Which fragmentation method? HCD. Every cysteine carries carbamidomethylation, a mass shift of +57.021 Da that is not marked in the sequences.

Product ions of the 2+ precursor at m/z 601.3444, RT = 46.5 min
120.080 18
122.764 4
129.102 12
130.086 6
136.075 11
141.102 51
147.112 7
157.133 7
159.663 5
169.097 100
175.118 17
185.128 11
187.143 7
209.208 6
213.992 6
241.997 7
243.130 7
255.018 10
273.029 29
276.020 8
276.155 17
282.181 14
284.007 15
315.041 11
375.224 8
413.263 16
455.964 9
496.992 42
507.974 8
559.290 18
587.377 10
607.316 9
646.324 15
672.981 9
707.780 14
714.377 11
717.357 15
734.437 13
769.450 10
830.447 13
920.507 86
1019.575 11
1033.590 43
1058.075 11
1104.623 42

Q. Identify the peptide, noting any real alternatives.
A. {"PALGEFVLVEK": "99%"}

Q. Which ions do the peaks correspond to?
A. 169.097 b2 | 920.507 y8 | 141.102 a2 | 1033.590 y9 | 1104.623 y10 | 120.080 Imm-F | 276.155 y2 | 282.181 b3 | 734.437 y6 | 129.102 y1-H2O | 714.377 b7 | 185.128 internal-AL | 587.377 y5 | 375.224 y3 | 147.112 y1 | 157.133 internal-AL-CO | 130.086 y1-NH3

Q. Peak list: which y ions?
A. y1, y2, y3, y5, y6, y8, y9 and y10.